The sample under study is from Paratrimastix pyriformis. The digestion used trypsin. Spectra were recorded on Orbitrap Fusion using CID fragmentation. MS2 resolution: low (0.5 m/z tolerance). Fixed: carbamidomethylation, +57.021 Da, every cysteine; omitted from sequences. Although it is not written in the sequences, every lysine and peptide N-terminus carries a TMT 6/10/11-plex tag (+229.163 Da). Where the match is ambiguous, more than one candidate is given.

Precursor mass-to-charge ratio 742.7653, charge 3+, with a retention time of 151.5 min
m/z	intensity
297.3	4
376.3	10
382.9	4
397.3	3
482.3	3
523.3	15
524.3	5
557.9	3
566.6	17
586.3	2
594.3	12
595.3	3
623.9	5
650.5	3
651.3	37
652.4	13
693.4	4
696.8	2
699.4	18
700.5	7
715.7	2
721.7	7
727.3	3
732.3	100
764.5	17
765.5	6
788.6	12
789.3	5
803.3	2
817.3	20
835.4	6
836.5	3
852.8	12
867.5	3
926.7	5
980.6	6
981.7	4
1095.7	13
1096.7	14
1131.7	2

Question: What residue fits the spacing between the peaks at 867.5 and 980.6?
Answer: For a gap of 113.1, the match is leucine or isoleucine (L/I), with residue mass 113.1.

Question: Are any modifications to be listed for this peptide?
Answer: Yes, it carries oxidation on M16.

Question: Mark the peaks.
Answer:
376.3 → y1
523.3 → y2
594.3 → y3
651.3 → y4
382.9 → y5 2+
835.4 → y6
482.3 → y7 2+
1131.7 → y9
566.6 → y9 2+
586.3 → b3
699.4 → b4
867.5 → b6
980.6 → b7
1095.7 → b8
732.3 → b12 2+
788.6 → b13 2+
817.3 → b14 2+
852.8 → b15 2+
764.5 → y5 or y13 2+
524.3 → y2 isotope
595.3 → y3 isotope
652.4 → y4 isotope
700.5 → b4 isotope
836.5 → y6 isotope
981.7 → b7 isotope

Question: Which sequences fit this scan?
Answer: AVWIPALDPAQALGAM[+15.9949]K
Estimated probability: 99%

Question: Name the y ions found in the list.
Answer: y1, y2, y3, y4, y5, y6, y7 and y9.